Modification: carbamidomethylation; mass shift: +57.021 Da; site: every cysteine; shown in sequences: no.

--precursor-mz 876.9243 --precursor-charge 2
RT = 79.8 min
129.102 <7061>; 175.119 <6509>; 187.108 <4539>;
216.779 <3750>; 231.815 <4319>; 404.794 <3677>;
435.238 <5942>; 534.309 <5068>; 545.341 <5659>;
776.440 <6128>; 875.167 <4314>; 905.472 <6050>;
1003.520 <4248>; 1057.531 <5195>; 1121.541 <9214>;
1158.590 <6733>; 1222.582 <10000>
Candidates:
- SVTDQTSEEEIVM[Oxidation]IR (99%)
PTMs: oxidation on M13
Chemical formula: C71H121N19O30S
Monoisotopic mass: 1751.8247 Da
Precursor error: +5.3 ppm
Cleavages seen: 8 of 14
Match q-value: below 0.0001
Protein match: Stage III sporulation protein AG (BATR1942_10500, A0ABN3ZBX1)
Precursor neutral mass: 1751.834 Da
Residues the ladder does not order: S1-V2, T3-Q5, S7-E8, E10-I11, M13-I14
Peak annotations: 175.119 (y1), 187.108 (b2), 435.238 (y3), 534.309 (y4), 776.440 (y6), 905.472 (y7), 1121.541 (y9), 1222.582 (y10)

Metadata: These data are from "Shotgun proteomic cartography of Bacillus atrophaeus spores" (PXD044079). Material from Bacillus atrophaeus ATCC 9372 was analysed. The sample: strain: ATCC 9372; material: spores; extract: SDS-PAGE single band, trypsin digest. The peptides come from proteins digested with trypsin. The data come from Q Exactive HF.